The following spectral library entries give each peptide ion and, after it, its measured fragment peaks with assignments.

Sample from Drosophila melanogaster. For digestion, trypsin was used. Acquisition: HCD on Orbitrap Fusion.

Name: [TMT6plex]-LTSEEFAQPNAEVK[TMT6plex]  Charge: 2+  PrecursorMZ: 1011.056
```text
120.081	2.7 = F immonium
158.092	3.9
173.149	4.3
175.119	8.5
175.156	3.8
176.160	5.8
184.108	1.3 = internal PN-CO
186.153	5.7
188.159	7.7
212.103	6.5 = internal PN
229.166	3.0
230.170	100.0 = intact tag
244.093	1.2
248.181	7.9
273.212	3.1
283.140	7.2 = internal PNA
289.162	4.6
313.243	1.3
315.259	20.8 = a1
317.201	1.3
323.134	4.9
343.254	33.1 = b1
345.196	8.1
346.124	1.3 = internal SEE
376.275	52.1 = y1
384.187	1.2
395.155	1.3
400.275	5.3
400.312	1.3
412.182	10.7 = internal PNAE
416.307	4.0 = a2
430.286	2.5
444.301	14.6 = b2
447.171	1.3 = internal TSEE
458.280	5.0
475.225	3.3
475.343	32.7 = y2
503.339	4.5 = a3
511.251	3.3 = internal PNAEV
513.323	2.7 = b3-H2O
516.157	1.3
531.333	10.6 = b3
571.365	2.9
586.376	3.1 = y3-H2O
604.386	11.8 = y3
614.371	1.4
632.381	10.4 = a4
642.364	2.2 = b4-H2O
657.355	1.3
660.376	27.6 = b4
660.406	1.2
675.423	14.5 = y4
686.392	10.9
699.342	1.4
701.380	41.0
716.368	10.8
729.394	2.7
731.401	2.8
732.403	3.5
761.423	15.2 = a5
789.419	48.2 = b5
789.465	6.5 = y5
800.435	2.5
814.453	6.2
831.395	2.7
868.507	3.0 = y6-H2O
869.494	1.4 = y6-NH3
886.519	69.4 = y6
908.493	8.0 = a6
909.494	8.1 = a6 iso1
927.535	1.2
936.487	32.7 = b6
979.533	3.5 = a7
996.563	2.4 = y7-H2O
997.552	9.3 = y7-NH3
1002.048	1.3 = parent-H2O++
1002.548	4.3
1003.042	7.2
1007.524	32.0 = b7
1014.577	3.8 = y7
1015.582	5.6
1024.549	12.2
1057.561	4.9
1085.614	8.4 = y8
1107.588	6.2 = a8
1108.590	8.1 = a8 iso1
1117.571	2.4 = b8-H2O
1118.575	2.6 = b8-H2O iso1
1135.582	27.4 = b8
1232.684	4.3 = y9
1233.688	4.4 = y9 iso1
1244.628	3.2
1346.675	2.5 = b10
1347.680	2.7 = b10 iso1
1362.727	2.5
1401.753	16.0
1546.758	2.5 = b12
1547.758	3.1 = b12 iso1
1863.970	1.2
1864.965	3.7
```
Chance of being right: 99%

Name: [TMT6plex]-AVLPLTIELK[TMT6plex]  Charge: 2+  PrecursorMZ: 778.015
```text
120.081	4.3
136.076	3.1
173.150	1.3
175.156	1.4
176.160	2.5
182.081	1.9
183.149	4.0 = internal LP-CO
186.153	1.5
188.160	2.7
211.144	4.8 = internal LP
215.139	2.9 = internal LT
229.167	1.6
230.170	50.2 = intact tag
248.181	1.8
273.212	16.1 = a1
294.181	5.0 = internal PLT-H2O
301.207	56.5 = b1
312.191	7.4 = internal PLT
344.181	1.4 = internal TIE
372.280	22.3 = a2
376.275	37.7 = y1
397.281	1.5
399.273	2.4
399.291	5.8
400.275	100.0 = b2
407.265	4.1
425.275	3.4 = internal LPLT
469.370	2.5
473.328	1.9
485.364	13.7 = a3
489.359	30.8 = y2
499.343	1.3
512.357	2.1
513.359	85.2 = b3
523.344	6.0
526.323	1.6
536.308	2.1
539.259	3.6
554.318	7.0 = internal PLTIE
586.376	2.6
595.800	1.9
600.392	2.7 = y3-H2O
610.412	3.9 = b4
618.402	25.1 = y3
636.322	2.3
636.427	2.9
639.407	1.3
649.391	1.5
652.812	2.0
653.314	10.9
667.402	3.8 = internal PLTIEL
695.501	3.5 = a5
703.346	1.7
717.344	5.8
719.391	1.4
723.496	10.7 = b5
731.486	13.9 = y4
745.851	1.9
753.870	2.6
756.002	1.3
758.862	5.6
765.471	2.3
767.867	5.3
769.010	2.9 = parent-H2O++
780.517	1.9
783.390	5.3
796.549	1.6 = a6
806.534	4.7 = b6-H2O
813.509	1.6
814.523	1.5 = y5-H2O
824.544	12.2 = b6
827.404	1.8
832.396	1.3
832.534	19.7 = y5
841.402	2.2
876.920	2.3
884.544	1.6
885.544	3.9
887.552	2.7
893.529	1.7
896.476	2.9
919.618	4.1 = b7-H2O
937.628	4.7 = b7
940.545	1.3
941.441	1.2
945.618	7.2 = y6
953.496	1.8
998.642	2.1
1024.660	4.3 = y7-H2O
1039.614	1.6
1041.668	1.7
1042.670	79.1 = y7
1066.670	12.2 = b8
1137.743	1.4 = y8-H2O
1155.754	15.9 = y8
1179.755	3.6 = b9
1254.823	7.0 = y9
1325.859	3.5
1396.896	5.1
1397.896	14.3
```
Chance of being right: 99%

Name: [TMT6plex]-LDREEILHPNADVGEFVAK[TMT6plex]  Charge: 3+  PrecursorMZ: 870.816
```text
120.081	4.6 = F immonium
167.082	7.1
173.150	4.3
184.108	8.1 = internal PN-CO
186.088	8.5 = internal NA
212.103	43.4 = internal PN
230.170	70.0 = intact tag
234.135	4.9
235.119	11.2 = internal HP
283.140	25.0 = internal PNA
286.140	3.8 = internal ADV
301.114	7.6 = internal NAD
315.260	4.3 = a1
331.152	6.9
334.140	7.4 = internal GEF
343.255	5.8 = b1
361.211	7.4
376.276	74.1 = y1
380.157	3.8
381.141	16.3
398.167	74.2 = internal PNAD
422.740	8.5
433.209	4.1 = internal VGEF
436.738	24.4 = b5++
447.313	100.0 = y2
458.282	22.6 = b2
462.259	7.5
469.241	11.0
479.282	7.1
492.789	4.6
493.279	14.2 = b6++
497.236	11.1 = internal PNADV
517.216	4.6
535.227	3.9
535.825	15.0
546.382	51.6 = y3
549.822	28.0 = b7++
554.258	3.8 = internal PNADVG
572.361	7.9
604.355	37.0
614.384	5.9 = b3
618.352	51.2 = b8++
666.879	4.5 = b9++
683.301	6.8
688.378	4.4 = y11++
688.877	5.1 = y11++ iso1
693.451	53.2 = y4
709.903	4.8
710.404	5.2
723.901	19.2 = b10++
724.401	25.7 = b10++ iso1
726.400	5.6 = b4-NH3
743.426	5.5 = b4
745.421	3.9
745.923	4.5
747.901	3.9 = y12-H2O++
748.402	5.2 = y12-H2O++ iso1
750.427	5.1
759.420	6.4 = b11++
759.920	7.4 = b11++ iso1
778.423	6.2
808.423	8.1 = b12-NH3++
808.922	8.8 = b12-NH3++ iso1
816.933	34.7 = b12++
817.434	50.0 = b12++ iso1
822.495	16.5 = y5
830.371	3.8
844.475	10.7 = a5
852.971	3.9
855.443	18.2 = b5-NH3
861.506	3.9 = y6-H2O
865.479	6.3
866.969	5.9
872.470	32.2 = b5
879.516	79.5 = y6
895.479	6.0
946.004	4.7
957.559	7.2 = a6
959.500	5.6 = b15++
960.001	10.5 = b15++ iso1
968.527	14.5 = b6-NH3
978.585	28.9 = y7
984.570	4.1
985.554	19.0 = b6
1033.535	5.1
1070.643	28.4 = a7
1077.585	3.9
1081.614	12.8 = b7-NH3
1093.612	13.3 = y8
1098.638	38.2 = b7
1164.649	9.8 = y9
1191.710	6.7
1192.712	6.9
1207.703	29.8 = a8
1218.682	4.0 = b8-NH3
1235.698	41.5 = b8
1278.691	6.2 = y10
1279.691	7.5 = y10 iso1
1375.746	9.8 = y11
1376.749	11.8 = y11 iso1
```
Chance of being right: 99%

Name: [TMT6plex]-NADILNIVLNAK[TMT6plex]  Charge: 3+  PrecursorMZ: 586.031
```text
155.081	7.3
159.092	11.2
181.097	2.6
183.113	2.4
185.092	1.3
185.165	3.8 = internal IV-CO
199.108	1.3
200.139	4.6 = internal LN-CO
203.103	2.3
211.108	1.6
213.160	2.4 = internal IV
228.134	13.3 = internal LN
229.118	1.8 = internal DI
230.170	18.0 = intact tag
238.118	3.8
240.170	2.7
242.113	1.2
256.129	1.4
268.165	2.8
270.671	1.3
280.165	1.4
287.191	2.1
296.197	1.6
299.180	1.3
322.184	2.1
327.202	2.1 = internal NIV
337.187	1.6
341.218	1.4 = internal ILN
344.213	5.3 = b1
363.739	1.3
372.280	2.5
372.744	6.1
376.275	33.8 = y1
378.726	6.5
400.275	7.1
415.250	2.7 = b2
424.198	1.8
429.302	1.7 = y2-H2O
435.747	3.3
447.312	25.2 = y2
457.297	5.7
471.349	1.4
477.323	14.3
492.290	4.4
499.344	11.6
512.815	1.6
529.274	1.3
530.277	44.5 = b3
540.334	2.6
541.826	1.9
542.386	1.4
544.329	8.1 = y3-NH3
558.344	9.6
561.355	54.4 = y3
570.381	19.2
572.324	6.9
590.407	5.3
615.366	3.0 = a4
642.357	1.7
643.361	71.7 = b4
647.428	15.1
650.864	1.4
653.417	2.1
657.413	7.3 = y4-NH3
671.429	14.4
674.439	49.0 = y4
678.342	1.3
685.408	2.7
686.402	2.6
724.455	13.3
728.449	1.8 = a5
735.364	3.5
744.481	17.8
756.445	39.8 = b5
756.480	3.1 = y5-NH3
773.508	17.0 = y5
778.443	1.4
784.513	3.0
807.962	2.7
809.545	2.8
810.547	3.0
811.550	3.1
825.466	1.5
837.539	7.2
838.542	10.8
842.493	6.7 = a6
853.458	1.3 = b6-NH3
869.486	2.0
870.488	100.0 = b6
886.592	1.6 = y6
899.540	27.8
921.444	4.1
929.529	1.2
955.577	2.7 = a7
983.571	15.5 = b7
1012.623	3.1
1024.621	2.7
1025.625	3.1
1081.643	2.1
1082.642	5.7 = b8
```
Chance of being right: 99%

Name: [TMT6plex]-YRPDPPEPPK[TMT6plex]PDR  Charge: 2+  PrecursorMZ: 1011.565
```text
175.119	7.4 = y1
230.170	8.0 = intact tag
365.238	1.5 = a1
387.198	2.0 = y3
393.233	3.2 = b1
504.312	1.6
507.312	8.5
532.307	4.1 = b2-NH3
549.334	7.1 = b2
552.370	3.0 = internal PPK[TMT6plex]
631.359	1.3 = y9++
646.386	1.6 = b3
663.414	4.6
672.402	2.9
689.429	14.6
717.424	1.2
719.392	2.5
744.387	21.7 = b4-NH3
760.411	3.0
761.413	100.0 = b4
764.449	7.3 = internal PPK[TMT6plex]PD
780.888	1.4
781.476	1.6
782.459	1.3
847.522	1.3
875.520	3.4 = internal PPEPPK[TMT6plex]
878.529	3.7
920.552	2.4 = y6-H2O
921.534	6.0 = y6-NH3
924.507	1.8 = b12++
938.561	29.7 = y6
1002.556	1.1 = parent-H2O++
1003.050	2.7 = parent-NH3++
1056.565	1.4 = a7
1067.534	1.0 = b7-NH3
1067.603	1.3 = y7
1084.561	3.2 = b7
1087.598	8.5
1105.609	2.0
1106.596	1.1
1201.676	2.1
1243.698	4.6 = y9-H2O
1244.685	6.1 = y9-NH3
1260.707	1.2
1261.708	49.1 = y9
```
Chance of being right: 99%

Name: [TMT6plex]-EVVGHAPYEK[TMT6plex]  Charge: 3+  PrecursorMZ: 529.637
```text
136.076	2.6 = Y immonium
141.103	1.8 = internal AP-CO
167.093	6.0 = internal GH-CO
169.098	1.7 = internal AP
181.109	1.2 = internal HA-CO
195.088	1.4 = internal GH
209.104	1.8 = internal HA
230.171	14.0 = intact tag
233.129	16.5 = internal PY-CO
261.124	5.4 = internal PY
297.682	1.4
331.219	2.3 = a1
344.214	1.0
354.225	2.6
359.214	12.8 = b1
362.206	5.1
362.221	35.5
376.220	28.5 = b5++
376.276	21.4 = y1
383.221	13.9 = y4++
390.167	1.8 = internal PYE
397.741	3.7
402.733	1.7 = b6-H2O++
403.722	1.9
411.738	4.6 = b6++
430.287	5.9 = a2
435.722	3.7
458.282	18.7 = b2
481.273	5.7
487.309	3.4 = y2-H2O
505.320	35.0 = y2
557.351	20.8 = b3
570.383	1.2
574.378	1.8
586.378	1.3 = a4
594.358	1.2
608.309	1.1
610.317	1.0
613.370	2.0
614.373	100.0 = b4
668.384	34.7 = y3
678.369	1.0
707.443	1.7
723.403	1.5
723.437	12.1 = a5
747.427	1.1 = y4-H2O
751.433	15.5 = b5
764.435	1.0
765.437	52.8 = y4
794.475	2.1 = a6
822.470	5.1 = b6
836.475	5.7 = y5
```
Chance of being right: 99%